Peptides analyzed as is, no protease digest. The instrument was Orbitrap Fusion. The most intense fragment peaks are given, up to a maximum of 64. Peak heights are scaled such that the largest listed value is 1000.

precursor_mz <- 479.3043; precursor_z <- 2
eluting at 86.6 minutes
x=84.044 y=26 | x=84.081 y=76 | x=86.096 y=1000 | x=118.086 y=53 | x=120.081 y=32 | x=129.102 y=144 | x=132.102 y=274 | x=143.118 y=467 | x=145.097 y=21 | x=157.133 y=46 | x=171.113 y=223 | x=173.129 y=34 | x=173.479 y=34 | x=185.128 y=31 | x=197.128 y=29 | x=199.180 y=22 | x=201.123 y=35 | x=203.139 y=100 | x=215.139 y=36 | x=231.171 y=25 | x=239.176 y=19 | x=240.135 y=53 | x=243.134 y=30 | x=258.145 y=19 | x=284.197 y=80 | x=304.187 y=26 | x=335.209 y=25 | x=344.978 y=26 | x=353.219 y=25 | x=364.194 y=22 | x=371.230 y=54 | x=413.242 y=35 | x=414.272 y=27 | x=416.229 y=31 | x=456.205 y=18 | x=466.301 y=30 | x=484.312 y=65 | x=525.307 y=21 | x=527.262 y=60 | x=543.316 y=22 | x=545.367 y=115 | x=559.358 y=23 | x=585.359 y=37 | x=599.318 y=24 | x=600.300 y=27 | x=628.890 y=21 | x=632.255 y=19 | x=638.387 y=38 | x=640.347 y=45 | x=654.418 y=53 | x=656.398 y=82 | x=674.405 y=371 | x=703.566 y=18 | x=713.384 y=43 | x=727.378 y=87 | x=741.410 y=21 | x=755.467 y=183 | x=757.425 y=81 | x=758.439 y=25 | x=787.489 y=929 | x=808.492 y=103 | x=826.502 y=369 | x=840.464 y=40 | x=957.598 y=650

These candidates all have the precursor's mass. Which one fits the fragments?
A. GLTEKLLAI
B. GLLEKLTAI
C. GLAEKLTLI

Selected: B, GLLEKLTAI.

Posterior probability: 99%
Peak labels: 84.044 -> Imm-E-H2O | 84.081 -> Imm-K-NH3 | 86.096 -> Imm-L/I | 132.102 -> y1 | 143.118 -> a2 | 171.113 -> b2 | 185.128 -> y2-H2O | 197.128 -> internal-LT-H2O | 203.139 -> y2 | 215.139 -> internal-LT | 240.135 -> internal-EK-H2O | 243.134 -> internal-LE | 258.145 -> internal-EK | 284.197 -> b3 | 304.187 -> y3 | 353.219 -> internal-LEK-H2O | 371.230 -> internal-LEK | 413.242 -> b4 | 414.272 -> internal-KLTA | 484.312 -> internal-LLEK | 545.367 -> y5 | 654.418 -> b6 | 656.398 -> y6-H2O | 674.405 -> y6 | 755.467 -> b7 | 787.489 -> y7 | 808.492 -> b8-H2O | 826.502 -> b8 | 957.598 -> parent
Likely co-fragmented peptide: VTPPGFQLV (2+, m/z 479.27): 118.086 -> y1 | 201.123 -> b2 | 231.171 -> y2 | 599.318 -> b6 | 727.378 -> b7 | 757.425 -> y7 | 840.464 -> b8